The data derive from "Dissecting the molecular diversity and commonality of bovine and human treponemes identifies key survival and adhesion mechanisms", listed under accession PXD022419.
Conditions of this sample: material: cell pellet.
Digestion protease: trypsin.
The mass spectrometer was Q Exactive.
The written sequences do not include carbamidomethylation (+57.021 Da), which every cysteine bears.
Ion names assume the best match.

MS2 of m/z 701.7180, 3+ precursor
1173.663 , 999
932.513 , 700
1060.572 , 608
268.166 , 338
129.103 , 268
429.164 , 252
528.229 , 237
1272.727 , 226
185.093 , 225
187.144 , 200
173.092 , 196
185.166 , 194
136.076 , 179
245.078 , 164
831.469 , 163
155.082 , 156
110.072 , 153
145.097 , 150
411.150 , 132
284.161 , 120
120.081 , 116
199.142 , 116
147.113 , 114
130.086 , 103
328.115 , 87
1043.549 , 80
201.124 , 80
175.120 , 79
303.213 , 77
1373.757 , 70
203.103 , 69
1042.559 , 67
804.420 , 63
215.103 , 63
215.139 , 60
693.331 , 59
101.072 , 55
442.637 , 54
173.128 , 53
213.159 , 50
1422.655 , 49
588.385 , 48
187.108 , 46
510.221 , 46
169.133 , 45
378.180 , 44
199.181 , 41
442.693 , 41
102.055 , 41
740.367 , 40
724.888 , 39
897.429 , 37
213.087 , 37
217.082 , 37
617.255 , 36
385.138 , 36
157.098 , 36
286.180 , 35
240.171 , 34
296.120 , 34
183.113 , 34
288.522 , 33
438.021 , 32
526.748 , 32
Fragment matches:
y1 +K	147.113
y2 +R	303.213
y5 +TAI	588.385
y7 +EN	831.469
y8 +T	932.513
y9 +Q	1060.572
y10 +L	1173.663
y11 +V	1272.727
y12 +T	1373.757
b2 +AT	173.092
b3 +I	286.180
b10	1043.549
y1-H2O	129.103
y1-NH3	130.086
y9-H2O	1042.559
b2-H2O	155.082
b3-H2O	268.166
a2	145.097
internal TV-CO	173.128
internal TV-H2O	183.113
internal TT-H2O	185.093
internal IV-CO	185.166
internal VD-CO	187.108
internal TI-CO	187.144
internal TV	201.124
internal TT	203.103
internal IV	213.159
internal VD	215.103
internal TI	215.139
internal DE-CO	217.082
internal DE	245.078
immonium Q	101.072
immonium E	102.055
Candidate: ATIVDETTVLQTENTAIRK
Probability: 0.99
Modified residues: none | Formula: C89H155N25O33 | Calculated monoisotopic mass: 2102.1219 Da | Cleavages seen: 11 of 18 | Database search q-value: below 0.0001 | Measured neutral mass: 2102.132 Da | Residues the ladder does not order: A1-T2, V4-T7, E13-N14, T15-I17